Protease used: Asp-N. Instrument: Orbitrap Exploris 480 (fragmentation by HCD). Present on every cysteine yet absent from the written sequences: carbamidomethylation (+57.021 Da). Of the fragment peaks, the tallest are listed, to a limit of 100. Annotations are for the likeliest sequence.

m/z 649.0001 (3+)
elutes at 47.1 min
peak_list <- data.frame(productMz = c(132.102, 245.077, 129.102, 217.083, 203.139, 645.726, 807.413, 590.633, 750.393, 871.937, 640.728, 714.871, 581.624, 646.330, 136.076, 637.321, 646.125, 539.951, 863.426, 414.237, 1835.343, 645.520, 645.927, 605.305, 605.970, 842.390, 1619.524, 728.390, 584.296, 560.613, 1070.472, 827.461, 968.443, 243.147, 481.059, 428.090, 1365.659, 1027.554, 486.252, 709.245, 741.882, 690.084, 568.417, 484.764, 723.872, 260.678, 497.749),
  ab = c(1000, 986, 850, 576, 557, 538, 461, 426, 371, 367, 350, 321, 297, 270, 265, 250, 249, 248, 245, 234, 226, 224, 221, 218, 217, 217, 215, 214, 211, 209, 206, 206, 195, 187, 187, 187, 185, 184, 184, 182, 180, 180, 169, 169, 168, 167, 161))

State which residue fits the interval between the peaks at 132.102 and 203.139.
The separation is 71.037, consistent with alanine (A) at residue mass 71.037.

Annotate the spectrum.
132.102 [y(1) +L]; 203.139 [y(2) +A]; 245.077 [b(2) +DE]; 486.252 [b(4) +LK]; 728.390 [b(6) +NK]; 827.461 [b(7) +V]; 414.237 [b(7)(2+)]; 1027.554 [b(9) +AE]; 714.871 [b(13)(2+)]; 750.393 [b(14)(2+) +A]; 807.413 [b(15)(2+) +N]; 871.937 [b(16)(2+) +E]; 741.882 [b(14)-NH3(2+)]; 863.426 [b(16)-NH3(2+)]; 217.083 [a(2)]; 243.147 [internal KN]

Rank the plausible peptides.
1) DELKNKVAEGKESANEAL | confident, 99%

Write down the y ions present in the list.
y1 and y2.

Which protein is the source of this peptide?
Ankyrin-1-like isoform X1 (LOC113497879, A0A7E5VYS0), residues 1906 to 1923.

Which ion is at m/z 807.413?
That peak, m/z 807.413, is b(15)(2+): the first 15 residues (DELKNKVAEGKESAN), charge 2+.